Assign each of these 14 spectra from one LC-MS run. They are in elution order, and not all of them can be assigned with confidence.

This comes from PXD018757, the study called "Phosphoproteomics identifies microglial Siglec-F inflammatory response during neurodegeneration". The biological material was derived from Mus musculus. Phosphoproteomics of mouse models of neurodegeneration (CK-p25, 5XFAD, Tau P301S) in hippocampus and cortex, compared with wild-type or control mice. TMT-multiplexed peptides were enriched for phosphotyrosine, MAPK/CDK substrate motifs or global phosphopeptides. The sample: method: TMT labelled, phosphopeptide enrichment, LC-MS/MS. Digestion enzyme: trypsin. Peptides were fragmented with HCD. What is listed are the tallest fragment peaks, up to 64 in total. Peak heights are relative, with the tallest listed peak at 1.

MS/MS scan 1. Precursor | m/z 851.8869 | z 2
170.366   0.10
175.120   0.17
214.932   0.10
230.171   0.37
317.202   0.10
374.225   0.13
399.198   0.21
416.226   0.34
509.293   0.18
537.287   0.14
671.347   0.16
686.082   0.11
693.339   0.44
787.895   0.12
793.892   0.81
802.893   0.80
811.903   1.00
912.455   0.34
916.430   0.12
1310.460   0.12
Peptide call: (tmt)-SGYSS(ph)PGSPGTPGSR
ID confidence: 80%
Other candidates: (tmt)-SGYS(ph)SPGSPGTPGSR (20%)
Peaks accounted for (first sequence): 175.120: y1 | 416.226: y4 | 671.347: y7 | 912.455: y10 | 317.202: b1 | 374.225: b2 | 537.287: b3 | 399.198: y4-NH3 | 693.339: b5-H3PO4 | 509.293: a3 | 802.893: parent-H3PO4++ | 230.171: whole tag

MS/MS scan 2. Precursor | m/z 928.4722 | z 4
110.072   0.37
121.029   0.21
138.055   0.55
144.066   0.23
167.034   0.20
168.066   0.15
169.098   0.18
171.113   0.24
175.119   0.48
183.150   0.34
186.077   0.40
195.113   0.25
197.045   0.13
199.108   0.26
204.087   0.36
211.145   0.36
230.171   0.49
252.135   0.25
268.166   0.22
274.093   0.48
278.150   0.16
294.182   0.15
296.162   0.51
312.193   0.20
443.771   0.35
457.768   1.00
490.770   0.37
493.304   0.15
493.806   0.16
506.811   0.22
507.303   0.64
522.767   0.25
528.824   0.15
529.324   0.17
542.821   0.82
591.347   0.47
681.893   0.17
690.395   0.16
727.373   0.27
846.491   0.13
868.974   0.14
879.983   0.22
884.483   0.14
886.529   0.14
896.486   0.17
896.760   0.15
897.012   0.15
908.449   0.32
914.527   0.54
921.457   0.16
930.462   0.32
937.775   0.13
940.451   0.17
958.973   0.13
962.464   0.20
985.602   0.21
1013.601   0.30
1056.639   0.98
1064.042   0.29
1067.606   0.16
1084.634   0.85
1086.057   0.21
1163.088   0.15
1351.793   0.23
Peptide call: (tmt)-LRGTQEVAPPTPLTPTSHTANTS(ph)PRPVSGM(ox)ER
ID confidence: 30%
Other candidates: (tmt)-LRGTQEVAPPTPLT(ph)PTSHTANTSPRPVSGM(ox)ER (10%); something unlisted (60%)
Peaks accounted for (first sequence): 175.119: y1 | 522.767: y9++ | 914.527: b6 | 457.768: b6++ | 1013.601: b7 | 507.303: b7++ | 1084.634: b8 | 542.821: b8++ | 591.347: b9++ | 690.395: b11++ | 727.373: y7-CH4SO | 490.770: y9-CH4SO++ | 1067.606: b8-NH3 | 886.529: a6 | 985.602: a7 | 1056.639: a8 | 268.166: internal VAP | 278.150: internal PPT-H2O | 294.182: internal TPL-H2O | 296.162: internal PPT | 312.193: internal TPL | 110.072: imm(H) | 230.171: whole tag

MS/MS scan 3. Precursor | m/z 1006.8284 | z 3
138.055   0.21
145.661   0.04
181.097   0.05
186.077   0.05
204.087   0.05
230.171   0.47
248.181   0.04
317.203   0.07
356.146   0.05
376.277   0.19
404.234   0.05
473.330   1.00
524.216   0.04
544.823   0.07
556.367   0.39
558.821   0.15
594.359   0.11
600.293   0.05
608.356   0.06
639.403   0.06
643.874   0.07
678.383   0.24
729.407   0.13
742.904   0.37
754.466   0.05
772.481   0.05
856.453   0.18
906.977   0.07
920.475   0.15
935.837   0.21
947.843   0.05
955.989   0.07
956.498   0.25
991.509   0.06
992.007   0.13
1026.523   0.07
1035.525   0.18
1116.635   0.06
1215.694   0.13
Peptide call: (tmt)-SSPK(tmt)EEVAS(ph)EPEEAASPTT(ph)PK(tmt)
ID confidence: 65%
Other candidates: (tmt)-SSPK(tmt)EEVAS(ph)EPEEAAS(ph)PTTPK(tmt) (35%)
Peaks accounted for (first sequence): 376.277: y1 | 473.330: y2 | 317.203: b1 | 404.234: b2 | 1116.635: b6 | 558.821: b6++ | 1215.694: b7 | 608.356: b7++ | 643.874: b8++ | 556.367: y3-H3PO4 | 754.466: y5-H3PO4 | 678.383: b9-H3PO4++ | 742.904: b10-H3PO4++ | 920.475: b13-H3PO4++ | 955.989: b14-H3PO4++ | 991.509: b15-H3PO4++ | 356.146: internal EPE | 230.171: whole tag

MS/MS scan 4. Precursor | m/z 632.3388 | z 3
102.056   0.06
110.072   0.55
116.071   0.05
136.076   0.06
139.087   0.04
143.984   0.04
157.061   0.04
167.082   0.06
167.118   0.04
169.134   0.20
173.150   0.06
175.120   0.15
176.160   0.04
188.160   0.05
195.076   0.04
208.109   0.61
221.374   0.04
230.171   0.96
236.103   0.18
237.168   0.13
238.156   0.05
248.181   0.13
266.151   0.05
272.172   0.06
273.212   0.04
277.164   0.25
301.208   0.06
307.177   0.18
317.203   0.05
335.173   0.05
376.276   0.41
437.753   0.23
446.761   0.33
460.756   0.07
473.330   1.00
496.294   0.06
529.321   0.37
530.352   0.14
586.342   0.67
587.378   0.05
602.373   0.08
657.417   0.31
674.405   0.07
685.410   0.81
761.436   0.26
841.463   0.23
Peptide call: (tmt)-ALNGVSS(ph)PVSSNPK(tmt)
ID confidence: 65%
Other candidates: (tmt)-ALNGVS(ph)SPVSSNPK(tmt) (20%)
Peaks accounted for (first sequence): 376.276: y1 | 473.330: y2 | 237.168: y2++ | 587.378: y3 | 674.405: y4 | 761.436: y5 | 301.208: b1 | 273.212: a1 | 230.171: whole tag

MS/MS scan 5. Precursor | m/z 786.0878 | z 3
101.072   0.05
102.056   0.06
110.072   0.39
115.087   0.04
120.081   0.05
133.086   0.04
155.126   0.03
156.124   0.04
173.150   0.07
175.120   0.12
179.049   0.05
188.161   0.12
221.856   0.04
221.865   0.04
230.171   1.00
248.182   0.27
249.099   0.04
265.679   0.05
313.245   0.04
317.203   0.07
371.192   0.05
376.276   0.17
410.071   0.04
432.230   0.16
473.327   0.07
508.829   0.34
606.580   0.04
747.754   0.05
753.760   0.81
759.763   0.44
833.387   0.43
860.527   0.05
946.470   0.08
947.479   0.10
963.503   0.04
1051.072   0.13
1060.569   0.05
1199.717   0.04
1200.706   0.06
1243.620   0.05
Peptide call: (tmt)-SDANTDLIGGS(ph)PK(tmt)GEK(tmt)
ID confidence: 90%
Peaks accounted for: 376.276: y1 | 508.829: y5++ | 317.203: b1 | 432.230: b2 | 833.387: b6 | 946.470: b7 | 1199.717: y8-H3PO4 | 102.056: imm(E) | 230.171: whole tag

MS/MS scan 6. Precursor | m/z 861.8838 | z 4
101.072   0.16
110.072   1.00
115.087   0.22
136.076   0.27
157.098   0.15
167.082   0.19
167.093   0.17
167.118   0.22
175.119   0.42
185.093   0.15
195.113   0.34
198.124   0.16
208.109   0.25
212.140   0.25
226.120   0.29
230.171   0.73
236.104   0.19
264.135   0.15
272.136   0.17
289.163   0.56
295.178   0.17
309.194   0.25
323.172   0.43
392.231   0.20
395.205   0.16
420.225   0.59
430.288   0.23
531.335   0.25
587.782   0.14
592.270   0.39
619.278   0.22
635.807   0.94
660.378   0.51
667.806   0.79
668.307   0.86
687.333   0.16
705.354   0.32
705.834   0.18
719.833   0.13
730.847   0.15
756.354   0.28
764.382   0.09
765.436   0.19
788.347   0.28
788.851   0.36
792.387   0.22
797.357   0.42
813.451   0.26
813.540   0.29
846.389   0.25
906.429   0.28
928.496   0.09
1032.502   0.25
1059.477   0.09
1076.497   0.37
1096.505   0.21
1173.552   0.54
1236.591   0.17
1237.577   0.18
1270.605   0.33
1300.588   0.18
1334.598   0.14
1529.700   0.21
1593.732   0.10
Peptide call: (tmt)-SLTEM(ox)SSDFGHSS(ph)PPPQPPSM(ox)NSLSSENR
ID confidence: 75%
Other candidates: (tmt)-SLTEM(ox)SSDFGHS(ph)SPPPQPPSM(ox)NSLSSENR (20%)
Peaks accounted for (first sequence): 175.119: y1 | 289.163: y2 | 592.270: y5 | 705.354: y6 | 792.387: y7 | 906.429: y8 | 619.278: y11++ | 1334.598: y12 | 667.806: y12++ | 430.288: b2 | 531.335: b3 | 660.378: b4 | 1096.505: b8 | 1300.588: b10 | 272.136: y2-NH3 | 1076.497: y10-CH4SO | 1173.552: y11-CH4SO | 1270.605: y12-CH4SO | 635.807: y12-CH4SO++ | 1032.502: b8-CH4SO | 1236.591: b10-CH4SO | 797.357: b13-H3PO4++ | 1529.700: b27-H3PO4++ | 323.172: internal PPQ | 420.225: internal PPPQ | 101.072: imm(Q) | 110.072: imm(H) | 230.171: whole tag | 668.307: y12++ 13C

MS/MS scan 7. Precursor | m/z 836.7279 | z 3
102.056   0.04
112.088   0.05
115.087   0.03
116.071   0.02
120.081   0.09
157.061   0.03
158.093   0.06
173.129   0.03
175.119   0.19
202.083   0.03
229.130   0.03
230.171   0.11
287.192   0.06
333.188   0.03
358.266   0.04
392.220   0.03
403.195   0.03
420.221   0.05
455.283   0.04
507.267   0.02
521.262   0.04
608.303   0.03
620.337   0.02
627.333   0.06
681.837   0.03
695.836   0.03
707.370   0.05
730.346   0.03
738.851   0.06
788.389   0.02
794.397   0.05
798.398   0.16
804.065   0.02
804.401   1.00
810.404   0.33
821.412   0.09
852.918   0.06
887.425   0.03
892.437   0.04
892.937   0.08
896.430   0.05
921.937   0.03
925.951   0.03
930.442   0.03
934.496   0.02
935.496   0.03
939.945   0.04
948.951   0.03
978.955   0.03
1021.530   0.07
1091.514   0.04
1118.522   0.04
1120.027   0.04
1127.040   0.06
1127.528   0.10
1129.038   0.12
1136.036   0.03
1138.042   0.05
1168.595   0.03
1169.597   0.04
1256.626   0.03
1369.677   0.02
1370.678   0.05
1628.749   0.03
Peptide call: (tmt)-GVS(ph)GDREENSFSLNSSISSAR
ID confidence: 99%
Peaks accounted for: 175.119: y1 | 333.188: y3 | 420.221: y4 | 620.337: y6 | 707.370: y7 | 821.412: y8 | 934.496: y9 | 1021.530: y10 | 1168.595: y11 | 1369.677: y13 | 892.437: y16++ | 287.192: b1 | 158.093: y1-NH3 | 229.130: y2-NH3 | 403.195: y4-NH3 | 455.283: b3-H3PO4 | 627.333: b5-H3PO4 | 392.220: b6-H3PO4++ | 521.262: b8-H3PO4++ | 738.851: b12-H3PO4++ | 358.266: a2 | 804.065: parent-H3PO4+++ | 202.083: internal NS | 102.056: imm(E) | 112.088: imm(R-NH3) | 120.081: imm(F) | 230.171: whole tag | 892.937: y16++ 13C | 1169.597: y11 13C

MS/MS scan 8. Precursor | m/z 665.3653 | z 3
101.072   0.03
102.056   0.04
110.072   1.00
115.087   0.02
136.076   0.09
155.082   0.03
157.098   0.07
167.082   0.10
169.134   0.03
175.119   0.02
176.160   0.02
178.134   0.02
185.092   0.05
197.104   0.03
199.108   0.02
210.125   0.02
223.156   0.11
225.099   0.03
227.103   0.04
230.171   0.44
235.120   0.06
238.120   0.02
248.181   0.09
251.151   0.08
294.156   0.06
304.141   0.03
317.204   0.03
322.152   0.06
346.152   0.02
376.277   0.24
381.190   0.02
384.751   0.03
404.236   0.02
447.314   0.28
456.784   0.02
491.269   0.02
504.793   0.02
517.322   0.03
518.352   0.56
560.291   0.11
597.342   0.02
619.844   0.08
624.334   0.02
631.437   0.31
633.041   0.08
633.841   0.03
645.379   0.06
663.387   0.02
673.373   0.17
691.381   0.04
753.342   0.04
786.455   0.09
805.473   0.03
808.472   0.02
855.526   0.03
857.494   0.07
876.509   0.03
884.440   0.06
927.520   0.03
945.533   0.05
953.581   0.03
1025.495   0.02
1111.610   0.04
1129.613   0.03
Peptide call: (tmt)-SSSS(ph)LLASPSHIAAK(tmt)
ID confidence: 90%
Other candidates: (tmt)-SSS(ph)SLLASPSHIAAK(tmt) (10%)
Peaks accounted for (first sequence): 376.277: y1 | 447.314: y2 | 518.352: y3 | 631.437: y4 | 384.751: y5++ | 855.526: y6 | 317.204: b1 | 404.236: b2 | 491.269: b3 | 884.440: b6 | 560.291: b4-H3PO4 | 673.373: b5-H3PO4 | 753.342: b5-H2O | 786.455: b6-H3PO4 | 857.494: b7-H3PO4 | 157.098: internal SP-CO | 167.082: internal SP-H2O | 185.092: internal SP | 197.104: internal SH-CO | 223.156: internal HI-CO | 225.099: internal SH | 251.151: internal HI | 304.141: internal PSH-H2O | 322.152: internal PSH | 110.072: imm(H) | 230.171: whole tag

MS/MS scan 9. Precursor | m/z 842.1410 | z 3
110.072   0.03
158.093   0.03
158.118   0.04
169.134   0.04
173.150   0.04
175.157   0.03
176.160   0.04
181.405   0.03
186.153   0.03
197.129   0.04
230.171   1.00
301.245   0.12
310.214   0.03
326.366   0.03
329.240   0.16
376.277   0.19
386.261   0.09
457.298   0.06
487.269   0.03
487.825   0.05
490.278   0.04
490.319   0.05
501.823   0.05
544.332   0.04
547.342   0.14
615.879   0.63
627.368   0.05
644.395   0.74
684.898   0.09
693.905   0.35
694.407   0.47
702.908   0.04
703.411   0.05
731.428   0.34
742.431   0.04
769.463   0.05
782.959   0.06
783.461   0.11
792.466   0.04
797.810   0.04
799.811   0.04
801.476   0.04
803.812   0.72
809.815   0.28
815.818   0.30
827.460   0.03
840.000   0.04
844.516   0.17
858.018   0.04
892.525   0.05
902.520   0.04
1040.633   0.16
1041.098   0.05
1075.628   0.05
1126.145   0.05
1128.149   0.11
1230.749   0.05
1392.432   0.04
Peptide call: (tmt)-VGASTK(tmt)LDSS(ph)PVLSPGNK(tmt)
ID confidence: 85%
Other candidates: (tmt)-VGASTK(tmt)LDS(ph)SPVLSPGNK(tmt) (15%)
Peaks accounted for (first sequence): 376.277: y1 | 490.319: y2 | 547.342: y3 | 644.395: y4 | 731.428: y5 | 844.516: y6 | 1040.633: y8 | 329.240: b1 | 386.261: b2 | 457.298: b3 | 544.332: b4 | 501.823: b6++ | 1230.749: b8 | 615.879: b8++ | 627.368: b5-H2O | 693.905: b10-H3PO4++ | 742.431: b11-H3PO4++ | 301.245: a1 | 169.134: internal PV-CO | 197.129: internal PV | 310.214: internal PVL | 230.171: whole tag | 694.407: b10-H3PO4++ 13C

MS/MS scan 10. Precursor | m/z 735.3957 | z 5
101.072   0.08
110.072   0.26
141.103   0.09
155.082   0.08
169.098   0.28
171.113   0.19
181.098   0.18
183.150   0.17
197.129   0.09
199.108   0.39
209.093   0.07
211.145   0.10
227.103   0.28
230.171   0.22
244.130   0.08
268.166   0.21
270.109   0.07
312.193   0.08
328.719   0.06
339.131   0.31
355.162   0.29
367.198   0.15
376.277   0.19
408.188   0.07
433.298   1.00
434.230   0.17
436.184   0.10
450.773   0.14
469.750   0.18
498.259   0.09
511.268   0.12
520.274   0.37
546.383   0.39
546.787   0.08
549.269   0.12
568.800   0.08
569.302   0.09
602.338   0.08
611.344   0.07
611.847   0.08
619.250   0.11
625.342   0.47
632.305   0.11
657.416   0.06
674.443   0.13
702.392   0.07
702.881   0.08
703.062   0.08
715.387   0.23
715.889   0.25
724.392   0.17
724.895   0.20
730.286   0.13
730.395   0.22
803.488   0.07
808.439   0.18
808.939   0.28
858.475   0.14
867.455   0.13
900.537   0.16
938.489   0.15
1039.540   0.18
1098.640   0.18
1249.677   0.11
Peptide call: (tmt)-GDLSQHATPLPTPAVLPGDS(ph)PITPTPEQIGK(tmt)
ID confidence: 60%
Other candidates: (tmt)-GDLSQHATPLPTPAVLPGDSPIT(ph)PTPEQIGK(tmt) (35%)
Peaks accounted for (first sequence): 376.277: y1 | 433.298: y2 | 546.383: y3 | 674.443: y4 | 803.488: y5 | 900.537: y6 | 450.773: y6++ | 1098.640: y8 | 602.338: b4 | 730.395: b5 | 867.455: b6 | 434.230: b6++ | 938.489: b7 | 469.750: b7++ | 1039.540: b8 | 520.274: b8++ | 568.800: b9++ | 1249.677: b10 | 625.342: b10++ | 724.392: b12++ | 808.439: b14++ | 657.416: y4-NH3 | 511.268: b8-H2O++ | 715.387: b12-H2O++ | 141.103: internal PA-CO | 155.082: internal PG | 169.098: internal PA | 171.113: internal AV | 181.098: internal TP-H2O | 183.150: internal PL-CO | 199.108: internal TP | 209.093: internal PE-H2O | 211.145: internal PL | 227.103: internal PE | 268.166: internal PAV | 270.109: internal PGD | 312.193: internal TPL | 355.162: internal PEQ | 367.198: internal PTPA | 101.072: imm(Q) | 110.072: imm(H) | 230.171: whole tag | 569.302: b9++ 13C | 715.889: b12-H2O++ 13C | 724.895: b12++ 13C | 808.939: b14++ 13C

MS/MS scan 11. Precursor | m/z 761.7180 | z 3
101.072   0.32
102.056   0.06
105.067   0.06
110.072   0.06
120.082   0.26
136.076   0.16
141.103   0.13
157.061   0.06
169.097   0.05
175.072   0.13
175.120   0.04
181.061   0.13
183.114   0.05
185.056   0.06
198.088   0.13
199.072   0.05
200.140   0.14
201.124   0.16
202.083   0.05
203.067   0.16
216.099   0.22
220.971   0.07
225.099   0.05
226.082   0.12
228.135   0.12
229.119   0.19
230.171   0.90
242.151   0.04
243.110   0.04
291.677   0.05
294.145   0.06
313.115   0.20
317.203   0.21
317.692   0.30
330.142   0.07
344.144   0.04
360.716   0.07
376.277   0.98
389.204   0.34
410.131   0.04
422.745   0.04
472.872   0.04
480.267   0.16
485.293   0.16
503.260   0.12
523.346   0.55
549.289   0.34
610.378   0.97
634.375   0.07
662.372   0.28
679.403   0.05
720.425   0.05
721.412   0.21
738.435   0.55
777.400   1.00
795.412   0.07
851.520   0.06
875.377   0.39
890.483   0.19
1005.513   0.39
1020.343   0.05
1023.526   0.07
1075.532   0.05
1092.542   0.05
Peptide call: (tmt)-SYS(ph)LDLDSQNLQSFK(tmt)
ID confidence: 99%
Peaks accounted for: 376.277: y1 | 523.346: y2 | 610.378: y3 | 738.435: y4 | 851.520: y5 | 317.203: b1 | 480.267: b2 | 875.377: b5 | 720.425: y4-H2O | 721.412: y4-NH3 | 360.716: y4-H2O++ | 549.289: b3-H3PO4 | 662.372: b4-H3PO4 | 777.400: b5-H3PO4 | 890.483: b6-H3PO4 | 1005.513: b7-H3PO4 | 1092.542: b8-H3PO4 | 175.072: internal DS-CO | 185.056: internal DS-H2O | 198.088: internal SQ-H2O | 200.140: internal NL-CO | 201.124: internal LD-CO | 203.067: internal DS | 216.099: internal SQ | 228.135: internal NL | 229.119: internal LD | 242.151: internal LQ | 243.110: internal QN | 330.142: internal SQN | 344.144: internal DLD | 101.072: imm(Q) | 120.082: imm(F) | 136.076: imm(Y) | 230.171: whole tag

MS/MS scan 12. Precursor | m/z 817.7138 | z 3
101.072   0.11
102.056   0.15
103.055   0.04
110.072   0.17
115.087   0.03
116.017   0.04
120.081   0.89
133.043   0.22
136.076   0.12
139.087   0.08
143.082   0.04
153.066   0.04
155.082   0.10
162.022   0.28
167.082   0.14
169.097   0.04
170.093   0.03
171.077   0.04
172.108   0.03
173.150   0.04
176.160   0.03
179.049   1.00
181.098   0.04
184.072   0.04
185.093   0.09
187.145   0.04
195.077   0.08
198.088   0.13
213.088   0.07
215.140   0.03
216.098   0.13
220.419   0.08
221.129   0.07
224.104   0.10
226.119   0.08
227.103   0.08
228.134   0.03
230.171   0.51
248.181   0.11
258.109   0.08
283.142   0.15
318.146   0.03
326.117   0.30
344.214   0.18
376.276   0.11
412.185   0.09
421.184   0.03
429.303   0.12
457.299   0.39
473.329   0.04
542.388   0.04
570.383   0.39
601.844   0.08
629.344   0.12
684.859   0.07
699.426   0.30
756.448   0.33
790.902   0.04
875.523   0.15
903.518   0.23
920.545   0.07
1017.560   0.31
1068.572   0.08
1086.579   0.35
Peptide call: (tmt)-NLIEGFNS(ph)PGQETTLNTFC(cam)
ID confidence: 90%
Peaks accounted for: 179.049: y1 | 326.117: y2 | 344.214: b1 | 457.299: b2 | 570.383: b3 | 699.426: b4 | 756.448: b5 | 903.518: b6 | 1017.560: b7 | 1086.579: b8-H3PO4 | 429.303: a2 | 542.388: a3 | 875.523: a6 | 155.082: internal PG | 187.145: internal TL-CO | 198.088: internal NT-H2O | 215.140: internal TL | 216.098: internal NT | 228.134: internal LN | 258.109: internal QE | 283.142: internal PGQ | 412.185: internal PGQE | 101.072: imm(Q) | 102.056: imm(E) | 120.081: imm(F) | 133.043: imm(C(cam)) | 230.171: whole tag

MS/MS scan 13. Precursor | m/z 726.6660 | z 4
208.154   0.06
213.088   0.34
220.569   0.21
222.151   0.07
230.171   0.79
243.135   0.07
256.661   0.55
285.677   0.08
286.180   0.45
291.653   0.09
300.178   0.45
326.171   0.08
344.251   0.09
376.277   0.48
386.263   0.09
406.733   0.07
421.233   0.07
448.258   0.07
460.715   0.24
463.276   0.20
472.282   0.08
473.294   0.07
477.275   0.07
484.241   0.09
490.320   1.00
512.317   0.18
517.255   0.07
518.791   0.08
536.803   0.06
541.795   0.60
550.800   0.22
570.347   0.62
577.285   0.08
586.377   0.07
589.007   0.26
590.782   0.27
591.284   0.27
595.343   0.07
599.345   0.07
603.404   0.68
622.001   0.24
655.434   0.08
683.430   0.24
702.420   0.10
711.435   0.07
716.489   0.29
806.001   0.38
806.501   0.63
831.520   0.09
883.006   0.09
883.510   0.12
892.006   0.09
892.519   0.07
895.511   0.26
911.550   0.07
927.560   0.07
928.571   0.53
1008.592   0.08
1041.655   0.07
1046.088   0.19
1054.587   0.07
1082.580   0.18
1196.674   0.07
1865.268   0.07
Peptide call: (tmt)-RGS(ph)SPGSLEIPK(tmt)DLPDILNK(tmt)
ID confidence: 80%
Other candidates: (tmt)-RGSS(ph)PGSLEIPK(tmt)DLPDILNK(tmt) (15%)
Peaks accounted for (first sequence): 376.277: y1 | 490.320: y2 | 603.404: y3 | 716.489: y4 | 831.520: y5 | 928.571: y6 | 1041.655: y7 | 806.001: y10++ | 222.151: b2++ | 590.782: b9++ | 473.294: y2-NH3 | 586.377: y3-NH3 | 911.550: y6-NH3 | 512.317: b3-H3PO4 | 256.661: b3-H3PO4++ | 599.345: b4-H3PO4 | 300.178: b4-H3PO4++ | 460.715: b7-H2O++ | 477.275: b8-H3PO4++ | 517.255: b8-H2O++ | 1082.580: b9-H3PO4 | 541.795: b9-H3PO4++ | 883.006: b13-H3PO4++ | 213.088: internal PD | 243.135: internal LE | 326.171: internal DLP | 484.241: internal PGSLE | 570.347: internal PK(tmt)D | 683.430: internal IPK(tmt)D | 895.511: internal PK(tmt)DLPD | 230.171: whole tag | 591.284: b9++ 13C | 806.501: y10++ 13C | 883.510: b13-H3PO4++ 13C

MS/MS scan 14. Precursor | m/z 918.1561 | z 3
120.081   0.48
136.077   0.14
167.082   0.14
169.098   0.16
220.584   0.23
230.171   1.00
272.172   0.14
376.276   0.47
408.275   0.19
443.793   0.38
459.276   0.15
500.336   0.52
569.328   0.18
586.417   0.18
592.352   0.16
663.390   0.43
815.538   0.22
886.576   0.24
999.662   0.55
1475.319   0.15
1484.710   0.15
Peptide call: (tmt)-IK(tmt)DALPS(ph)PGEWEDLASEK(tmt)
ID confidence: 90%
Peaks accounted for: 376.276: y1 | 592.352: y3 | 663.390: y4 | 815.538: b3 | 408.275: b3++ | 886.576: b4 | 443.793: b4++ | 999.662: b5 | 500.336: b5++ | 230.171: whole tag